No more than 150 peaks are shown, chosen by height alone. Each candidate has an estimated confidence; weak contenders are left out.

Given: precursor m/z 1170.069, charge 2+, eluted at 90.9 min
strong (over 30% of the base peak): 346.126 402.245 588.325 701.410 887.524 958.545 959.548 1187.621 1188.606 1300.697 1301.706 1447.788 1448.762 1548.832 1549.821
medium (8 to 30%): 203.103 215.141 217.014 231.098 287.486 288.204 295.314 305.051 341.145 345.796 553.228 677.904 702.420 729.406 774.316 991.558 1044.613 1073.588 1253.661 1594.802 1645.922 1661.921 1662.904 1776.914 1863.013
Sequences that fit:
#1 TEDMSNLTFLNDASVLWNLR	99%
PTMs: none | Formula: C102H159N27O34S | Cleavages seen: 15 of 19
Annotation:
y2	288.204
y3	402.245
y4	588.325
y5	701.410
y7	887.524
y8	958.545
y9	1073.588
y10	1187.621
y11	1300.697
y12	1447.788
y13	1548.832
y14	1661.921
y16	1863.013
b2	231.098
b3	346.126
b7-NH3	774.316
a2	203.103
LT internal	215.141
y5 iso1	702.420
y8 iso1	959.548
y11 iso1	1301.706

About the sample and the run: The enzyme used for digestion was trypsin. Ions fragmented via HCD.